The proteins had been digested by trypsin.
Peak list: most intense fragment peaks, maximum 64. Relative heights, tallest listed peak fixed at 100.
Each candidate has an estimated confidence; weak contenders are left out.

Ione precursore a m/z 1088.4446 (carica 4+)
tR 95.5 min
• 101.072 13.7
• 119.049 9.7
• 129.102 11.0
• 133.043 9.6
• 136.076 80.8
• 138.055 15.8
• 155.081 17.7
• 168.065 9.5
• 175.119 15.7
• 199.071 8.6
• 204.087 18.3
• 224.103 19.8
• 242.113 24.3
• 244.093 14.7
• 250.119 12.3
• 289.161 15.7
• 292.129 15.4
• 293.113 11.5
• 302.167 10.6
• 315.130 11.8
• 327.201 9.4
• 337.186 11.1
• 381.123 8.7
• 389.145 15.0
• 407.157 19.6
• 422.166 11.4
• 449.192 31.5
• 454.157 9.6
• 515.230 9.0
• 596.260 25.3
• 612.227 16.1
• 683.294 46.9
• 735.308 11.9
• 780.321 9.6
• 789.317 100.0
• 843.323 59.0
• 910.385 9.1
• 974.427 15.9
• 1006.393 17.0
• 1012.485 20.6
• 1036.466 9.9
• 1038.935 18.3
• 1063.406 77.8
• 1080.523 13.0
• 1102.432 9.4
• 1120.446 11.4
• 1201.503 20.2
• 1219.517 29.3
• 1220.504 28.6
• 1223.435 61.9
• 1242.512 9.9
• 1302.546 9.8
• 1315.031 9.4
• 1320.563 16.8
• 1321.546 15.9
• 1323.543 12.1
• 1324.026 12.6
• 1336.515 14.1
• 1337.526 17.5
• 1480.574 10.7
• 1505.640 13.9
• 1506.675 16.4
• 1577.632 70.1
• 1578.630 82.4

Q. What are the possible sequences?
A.
- EGSSEEESREVTGQQDAQEYENYQPGSLC[Carbamidomethyl]GYC[Carbamidomethyl]SFC[Carbamidomethyl]NR, 99%

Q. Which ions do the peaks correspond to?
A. 101.072 [imm Q], 133.043 [imm C(cam)], 136.076 [imm Y], 155.081 [int. PG], 175.119 [y1], 224.103 [int. PGS-18], 242.113 [int. PGS], 244.093 [int. QD], 289.161 [y2], 292.129 [int. YQ], 293.113 [int. EY], 315.130 [int. QDA], 381.123 [int. C[Carbamidomethyl]GY], 389.145 [int. YEN-18], 407.157 [int. YEN], 422.166 [y6(2+)], 449.192 [y3], 515.230 [int. PGSLC[Carbamidomethyl]], 596.260 [y4], 612.227 [y9(2+)], 683.294 [y5], 780.321 [y13-18(2+)], 789.317 [y13(2+)], 843.323 [y6], 910.385 [b17(2+)], 974.427 [b18(2+)], 1006.393 [y7], 1038.935 [b19(2+)], 1063.406 [y8], 1102.432 [b10-18], 1120.446 [b10], 1201.503 [b11-18], 1219.517 [b11], 1223.435 [y9], 1302.546 [b12-18], 1315.031 [b23-17(2+)], 1320.563 [b12], 1323.543 [b23(2+)], 1336.515 [y10], 1337.526 [y10 13C], 1480.574 [y12], 1505.640 [b14], 1577.632 [y13], 1578.630 [y13 13C]